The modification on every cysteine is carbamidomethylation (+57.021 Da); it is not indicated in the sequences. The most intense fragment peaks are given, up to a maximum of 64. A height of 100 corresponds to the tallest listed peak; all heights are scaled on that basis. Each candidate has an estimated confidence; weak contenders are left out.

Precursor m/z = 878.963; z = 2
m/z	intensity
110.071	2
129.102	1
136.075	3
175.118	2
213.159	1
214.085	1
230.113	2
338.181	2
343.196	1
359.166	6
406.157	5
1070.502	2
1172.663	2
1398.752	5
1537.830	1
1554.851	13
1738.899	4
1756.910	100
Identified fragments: 175.118 -> y1 +R, 1172.663 -> y12, 1398.752 -> y14 +PE, 1554.851 -> y15 +R, 359.166 -> b3 +SDR, 1070.502 -> b10, 1537.830 -> y15-17, 1756.910 -> p
Candidate: SDRPELTAAEIVVSGGR
Confidence: 90%
Chemical formula: C73H125N23O27
Cleavages seen: 5 of 16
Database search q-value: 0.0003
Neutral mass: 1755.911 Da
Order not shown by the fragments: S1-D2, P4-E5, L6-E10, I11-G16

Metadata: Peptides were generated by digestion with trypsin. Note that the instrument was Q Exactive. Note that fragments of known charge are reported as if singly charged.